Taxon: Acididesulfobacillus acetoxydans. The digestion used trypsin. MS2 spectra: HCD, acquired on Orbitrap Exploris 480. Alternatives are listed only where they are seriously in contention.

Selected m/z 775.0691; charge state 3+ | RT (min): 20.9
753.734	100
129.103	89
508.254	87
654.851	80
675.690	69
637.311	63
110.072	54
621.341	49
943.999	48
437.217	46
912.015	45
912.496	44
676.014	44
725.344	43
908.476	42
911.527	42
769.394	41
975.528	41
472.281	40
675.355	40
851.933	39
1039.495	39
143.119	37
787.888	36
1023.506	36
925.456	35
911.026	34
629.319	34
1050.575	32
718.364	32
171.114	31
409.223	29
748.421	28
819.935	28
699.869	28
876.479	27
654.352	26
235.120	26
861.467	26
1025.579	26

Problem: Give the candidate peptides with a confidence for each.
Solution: AVEHAIKGMLPHNSLGAQM[+15.9949]FR
Match confidence: 0.99
Lower-ranked matches: n/a

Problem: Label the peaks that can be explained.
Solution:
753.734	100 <p-CH4SO+++>
129.103	89 <?>
508.254	87 <b5+>
654.851	80 <?>
675.690	69 <y18+++ M+1>
637.311	63 <y11++>
110.072	54 <immonium H>
621.341	49 <b6+>
943.999	48 <y17++>
437.217	46 <b4+>
912.015	45 <?>
912.496	44 <?>
676.014	44 <?>
725.344	43 <y6+>
908.476	42 <y16++>
911.527	42 <?>
769.394	41 <p-NH3+++>
975.528	41 <?>
472.281	40 <?>
675.355	40 <y18+++>
851.933	39 <y15++>
1039.495	39 <y9+>
143.119	37 <a2+>
787.888	36 <y14++>
1023.506	36 <?>
925.456	35 <y8+>
911.026	34 <?>
629.319	34 <?>
1050.575	32 <b10+>
718.364	32 <y19+++>
171.114	31 <b2+>
409.223	29 <a4+>
748.421	28 <?>
819.935	28 <b16-NH3++>
699.869	28 <b13++>
876.479	27 <y16-CH4SO++>
654.352	26 <?>
235.120	26 <y3++>
861.467	26 <y8-CH4SO+>
1025.579	26 <?>